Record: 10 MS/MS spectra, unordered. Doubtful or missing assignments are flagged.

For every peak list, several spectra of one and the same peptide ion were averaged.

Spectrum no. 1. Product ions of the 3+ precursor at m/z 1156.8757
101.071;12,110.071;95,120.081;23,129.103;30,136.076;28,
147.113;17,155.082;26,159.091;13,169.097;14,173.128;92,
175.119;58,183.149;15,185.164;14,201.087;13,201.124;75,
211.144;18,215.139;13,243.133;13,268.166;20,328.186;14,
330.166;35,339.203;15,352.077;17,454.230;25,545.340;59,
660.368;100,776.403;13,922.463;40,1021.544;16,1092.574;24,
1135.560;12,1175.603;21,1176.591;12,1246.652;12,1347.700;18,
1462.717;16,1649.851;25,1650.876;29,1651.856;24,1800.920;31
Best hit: SLEANN(deam)GHDGTWIAHPGLADTAM(ox)AVFN(deam)DILGSR (75%) / SLEAN(deam)NGHDGTWIAHPGLADTAM(ox)AVFN(deam)DILGSR (10%)
These differ only in where the modification sits.
Ion assignments, taking the likeliest candidate:
m/z 660.37: y6
m/z 110.07: immonium H
m/z 173.13: a2
m/z 201.12: b2
m/z 545.34: y5
m/z 175.12: y1
m/z 922.46: y8
m/z 330.17: b3
m/z 1800.92: y18-CH4SO
m/z 155.08: int(PG)
m/z 454.23: int(PGLAD)
m/z 1092.57: y10
m/z 120.08: immonium F
m/z 1175.60: y11-CH4SO
m/z 268.17: int(PGL)
m/z 1347.70: y13-CH4SO
m/z 1462.72: y14-CH4SO
m/z 339.20: int(PGLA)
m/z 201.09: int(EA)
m/z 215.14: int(LE-CO)
m/z 159.09: immonium W
m/z 243.13: int(LE)
m/z 1176.59: y11-CH4SO isotope
m/z 1246.65: y12-CH4SO

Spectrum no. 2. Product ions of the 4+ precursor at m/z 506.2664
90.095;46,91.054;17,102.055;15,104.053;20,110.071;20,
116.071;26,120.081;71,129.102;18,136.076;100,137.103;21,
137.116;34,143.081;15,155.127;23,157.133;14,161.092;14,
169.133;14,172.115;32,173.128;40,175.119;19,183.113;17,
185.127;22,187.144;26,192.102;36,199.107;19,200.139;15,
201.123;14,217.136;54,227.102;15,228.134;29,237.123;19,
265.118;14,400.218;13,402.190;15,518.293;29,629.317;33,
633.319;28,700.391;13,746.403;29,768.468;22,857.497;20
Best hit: RNMIN(deam)VALN(deam)N(deam)GTLQHPVK (35%) / TIRLTDAGEVWRQYASR (15%)
More than one peptide fits the precursor and some of the fragments.
Ion assignments, taking the likeliest candidate:
m/z 136.08: b2++
m/z 172.12: y3++
m/z 104.05: immonium M
m/z 110.07: immonium H
m/z 129.10: y1-H2O
m/z 402.19: b3

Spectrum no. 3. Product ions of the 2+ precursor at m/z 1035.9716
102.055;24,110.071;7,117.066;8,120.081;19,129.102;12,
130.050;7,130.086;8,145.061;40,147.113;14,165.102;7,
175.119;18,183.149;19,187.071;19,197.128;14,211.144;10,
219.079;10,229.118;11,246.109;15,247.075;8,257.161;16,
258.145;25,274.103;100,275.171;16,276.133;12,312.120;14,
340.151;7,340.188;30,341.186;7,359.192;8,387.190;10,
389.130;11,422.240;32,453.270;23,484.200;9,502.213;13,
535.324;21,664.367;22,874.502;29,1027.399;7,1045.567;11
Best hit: SGEIDMTN(deam)NSM(ox)PIELFQK (40%) / SGEIDMTNN(deam)SM(ox)PIELFQK (35%) / SGEIDM(ox)TNN(deam)SMPIELFQK (20%)
These differ only in where the modification sits.
Ion assignments, taking the likeliest candidate:
m/z 274.10: b3
m/z 145.06: b2
m/z 422.24: y3
m/z 340.19: int(PIE)
m/z 874.50: y7
m/z 258.15: y2-NH3
m/z 102.06: immonium E
m/z 453.27: int(PIEL)
m/z 664.37: y5
m/z 535.32: y4
m/z 183.15: int(PI-CO)
m/z 120.08: immonium F
m/z 187.07: int(GE)
m/z 257.16: y2-H2O
m/z 275.17: y2
m/z 246.11: a3
m/z 147.11: y1
m/z 502.21: b5
m/z 276.13: int(FQ)
m/z 129.10: y1-H2O
m/z 229.12: int(ID)
m/z 211.14: int(PI)
m/z 219.08: int(DM-CO)
m/z 387.19: b4
m/z 484.20: b5-H2O
m/z 247.08: int(DM)
m/z 359.19: a4
m/z 130.09: y1-NH3
m/z 117.07: a2
m/z 341.19: int(PIE) isotope

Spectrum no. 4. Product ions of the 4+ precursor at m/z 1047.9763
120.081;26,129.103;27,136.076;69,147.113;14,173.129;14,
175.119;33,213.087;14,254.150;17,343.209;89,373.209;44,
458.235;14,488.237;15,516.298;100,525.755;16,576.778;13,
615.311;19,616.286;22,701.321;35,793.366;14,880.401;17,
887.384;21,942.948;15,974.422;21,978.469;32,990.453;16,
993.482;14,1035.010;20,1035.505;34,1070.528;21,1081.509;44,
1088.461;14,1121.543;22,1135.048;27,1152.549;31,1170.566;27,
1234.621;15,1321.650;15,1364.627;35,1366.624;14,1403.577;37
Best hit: RFDTAAMSIGALSPEAHEALAEAMN(deam)SIGGNSNSGEGGEDPAR (95%)
Chemical formula: C171H270N52O67S2 | Monoisotopic mass: 4187.8760 Da
Ion assignments:
m/z 343.21: y3
m/z 1403.58: y15
m/z 701.32: y7
m/z 1035.51: b20++ isotope
m/z 175.12: y1
m/z 978.47: b19++
m/z 1135.05: b22++
m/z 1170.57: b23++
m/z 120.08: immonium F
m/z 1121.54: b11
m/z 974.42: y10
m/z 887.38: y9
m/z 1070.53: b21++
m/z 1035.01: b20++
m/z 880.40: b8
m/z 525.76: b10++
m/z 942.95: b18++
m/z 1321.65: b13
m/z 488.24: b9-H2O++
m/z 1234.62: b12
m/z 213.09: int(DP)
m/z 993.48: b9
m/z 1088.46: y11
m/z 458.24: y4
m/z 793.37: b7

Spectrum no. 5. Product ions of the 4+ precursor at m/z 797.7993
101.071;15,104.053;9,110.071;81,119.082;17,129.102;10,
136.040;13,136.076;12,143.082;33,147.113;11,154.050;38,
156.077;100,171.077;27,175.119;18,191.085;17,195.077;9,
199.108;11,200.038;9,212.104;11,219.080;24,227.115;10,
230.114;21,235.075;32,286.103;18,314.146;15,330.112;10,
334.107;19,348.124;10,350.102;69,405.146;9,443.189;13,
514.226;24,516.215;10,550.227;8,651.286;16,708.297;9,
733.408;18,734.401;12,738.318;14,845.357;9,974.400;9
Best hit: SMDMTQPEGEHSAHEGM(ox)EGM(ox)DMSHAESAH (15%) / SM(ox)DMTQPEGEHSAHEGMEGM(ox)DMSHAESAH (10%) / SMDM(ox)TQPEGEHSAHEGMEGM(ox)DMSHAESAH (10%) / SMDMTQPEGEHSAHEGMEGM(ox)DM(ox)SHAESAH (10%)
These differ only in where the modification sits.
Ion assignments, taking the likeliest candidate:
m/z 156.08: y1
m/z 110.07: immonium H
m/z 219.08: b2
m/z 514.23: y5
m/z 230.11: int(TQ)
m/z 334.11: b3
m/z 191.09: a2
m/z 651.29: y6
m/z 314.15: y3
m/z 101.07: immonium Q
m/z 738.32: y7
m/z 443.19: y4
m/z 212.10: int(TQ-H2O)
m/z 330.11: int(DMT-H2O)
m/z 227.12: y2
m/z 348.12: int(DMT)
m/z 104.05: immonium M
m/z 550.23: int(PEGEH)

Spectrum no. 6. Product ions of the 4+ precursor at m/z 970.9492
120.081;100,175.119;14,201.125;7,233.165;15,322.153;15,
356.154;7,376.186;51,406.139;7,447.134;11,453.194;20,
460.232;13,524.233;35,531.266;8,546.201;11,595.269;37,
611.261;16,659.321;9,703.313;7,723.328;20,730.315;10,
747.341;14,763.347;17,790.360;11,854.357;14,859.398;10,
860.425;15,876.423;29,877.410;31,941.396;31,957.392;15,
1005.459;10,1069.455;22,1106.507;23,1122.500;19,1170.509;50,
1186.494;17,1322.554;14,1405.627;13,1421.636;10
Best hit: SGM(ox)NPFLLDSEDVFIDLLTDSGTGAVTQSMQAAMM(ox)R (75%) / SGM(ox)NPFLLDSEDVFIDLLTDSGTGAVTQSMQAAM(ox)MR (15%)
These differ only in where the modification sits.
Ion assignments, taking the likeliest candidate:
m/z 120.08: immonium F
m/z 376.19: int(FID)
m/z 1170.51: y10
m/z 595.27: y5
m/z 524.23: y4
m/z 941.40: y8
m/z 877.41: y8-CH4SO
m/z 876.42: b8
m/z 1106.51: y10-CH4SO
m/z 1069.46: y9
m/z 453.19: y3
m/z 723.33: y6
m/z 763.35: b7
m/z 322.15: y2
m/z 1322.55: b12
m/z 175.12: y1
m/z 854.36: y7
m/z 460.23: y4-CH4SO
m/z 790.36: y7-CH4SO
m/z 447.13: int(DSED)
m/z 859.40: b8-NH3
m/z 1005.46: y9-CH4SO
m/z 1421.64: b13
m/z 659.32: y6-CH4SO
m/z 531.27: y5-CH4SO
m/z 406.14: b4
m/z 201.13: int(VT)

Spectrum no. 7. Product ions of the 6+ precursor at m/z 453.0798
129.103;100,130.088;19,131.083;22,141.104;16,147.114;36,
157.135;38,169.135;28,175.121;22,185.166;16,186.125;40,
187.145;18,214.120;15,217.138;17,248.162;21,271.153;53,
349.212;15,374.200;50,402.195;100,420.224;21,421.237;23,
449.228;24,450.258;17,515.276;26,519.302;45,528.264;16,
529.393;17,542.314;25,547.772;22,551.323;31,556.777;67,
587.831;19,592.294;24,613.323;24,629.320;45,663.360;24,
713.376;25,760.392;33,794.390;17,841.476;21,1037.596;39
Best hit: RNMINVALNNGTLQHPVKGVHTGSR (90%)
Chemical formula: C114H193N41O34S | Monoisotopic mass: 2712.4354 Da
Ion assignments:
m/z 402.20: b3
m/z 271.15: b2
m/z 374.20: a3
m/z 629.32: b5
m/z 519.30: y10++
m/z 186.13: int(KG)
m/z 1037.60: y10
m/z 515.28: b4
m/z 713.38: y7
m/z 421.24: y8++
m/z 175.12: y1
m/z 420.22: y4
m/z 841.48: y8
m/z 587.83: y11++
m/z 214.12: int(NV)

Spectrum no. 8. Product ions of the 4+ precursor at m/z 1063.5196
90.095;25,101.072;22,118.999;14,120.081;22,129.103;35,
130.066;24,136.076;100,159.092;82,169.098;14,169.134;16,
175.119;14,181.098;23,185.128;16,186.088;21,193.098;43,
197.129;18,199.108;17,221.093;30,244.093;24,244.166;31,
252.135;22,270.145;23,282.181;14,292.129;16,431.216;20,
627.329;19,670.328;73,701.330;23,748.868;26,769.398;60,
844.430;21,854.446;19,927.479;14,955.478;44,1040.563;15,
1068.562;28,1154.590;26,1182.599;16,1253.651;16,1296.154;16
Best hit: RLGGNGDVWLNANEYPTAVEFQLTQQTLN(deam)RYPECQPK (55%) / RLGGNGDVWLNAN(deam)EYPTAVEFQLTQQTLNRYPECQPK (30%)
These differ only in where the modification sits.
Ion assignments, taking the likeliest candidate:
m/z 136.08: immonium Y
m/z 159.09: immonium W
m/z 670.33: b7
m/z 769.40: b8
m/z 955.48: b9
m/z 129.10: y1-H2O
m/z 244.17: y2
m/z 1068.56: b10
m/z 748.87: b14++
m/z 244.09: int(NE)
m/z 270.15: int(PTA)
m/z 181.10: int(PT-H2O)
m/z 701.33: y6
m/z 252.14: int(PTA-H2O)
m/z 120.08: immonium F
m/z 101.07: immonium Q
m/z 186.09: int(NA)
m/z 627.33: b12++
m/z 199.11: int(PT)
m/z 1253.65: b12
m/z 1182.60: b11
m/z 1040.56: a10
m/z 927.48: a9

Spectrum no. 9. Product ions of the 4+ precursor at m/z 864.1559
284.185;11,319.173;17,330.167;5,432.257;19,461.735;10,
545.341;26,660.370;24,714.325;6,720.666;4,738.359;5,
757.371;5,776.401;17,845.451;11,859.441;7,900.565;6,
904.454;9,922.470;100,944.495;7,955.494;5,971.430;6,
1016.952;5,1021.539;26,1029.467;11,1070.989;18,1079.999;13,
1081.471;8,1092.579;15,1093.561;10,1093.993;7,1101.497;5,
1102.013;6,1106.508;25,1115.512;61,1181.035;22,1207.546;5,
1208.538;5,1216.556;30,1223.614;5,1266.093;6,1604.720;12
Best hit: SLEAN(deam)N(deam)GHDGTWIAHPGLADTAMAVFN(deam)DILGSR (90%)
Chemical formula: C149H225N41O52S | Monoisotopic mass: 3452.5943 Da
Ion assignments:
m/z 922.47: y8
m/z 1021.54: y9
m/z 545.34: y5
m/z 660.37: y6
m/z 432.26: y4
m/z 319.17: y3
m/z 1092.58: y10
m/z 461.74: y8++
m/z 904.45: y8-H2O
m/z 1208.54: b24-NH3++
m/z 330.17: b3
m/z 1223.61: y11
m/z 720.67: b21+++

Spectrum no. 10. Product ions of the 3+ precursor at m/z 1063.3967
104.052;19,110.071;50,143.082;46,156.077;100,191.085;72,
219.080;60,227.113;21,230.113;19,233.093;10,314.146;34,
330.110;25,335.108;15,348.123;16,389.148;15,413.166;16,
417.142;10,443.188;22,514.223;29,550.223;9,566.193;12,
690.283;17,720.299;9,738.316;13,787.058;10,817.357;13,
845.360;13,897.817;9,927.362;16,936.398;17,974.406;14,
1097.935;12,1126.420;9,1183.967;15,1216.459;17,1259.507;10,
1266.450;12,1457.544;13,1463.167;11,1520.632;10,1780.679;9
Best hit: SMDMTQPEGEHSAHEGM(ox)EGM(ox)DMSHAESAH (40%) / SMDMTQPEGEHSAHEGMEGM(ox)DM(ox)SHAESAH (20%) / SMDMTQPEGEHSAHEGM(ox)EGMDM(ox)SHAESAH (20%)
These differ only in where the modification sits.
Ion assignments, taking the likeliest candidate:
m/z 156.08: y1
m/z 191.09: a2
m/z 219.08: b2
m/z 110.07: immonium H
m/z 314.15: y3
m/z 514.22: y5
m/z 330.11: int(DMT-H2O)
m/z 443.19: y4
m/z 227.11: y2
m/z 230.11: int(TQ)
m/z 104.05: immonium M
m/z 348.12: int(DMT)
m/z 413.17: int(PEGE)
m/z 738.32: y7
m/z 1457.54: y14-CH4SO
m/z 566.19: b5
m/z 233.09: int(MT)
m/z 720.30: y7-H2O
m/z 550.22: int(PEGEH)

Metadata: The sample derives from Escherichia coli. Tandem mass spectra were obtained by HCD.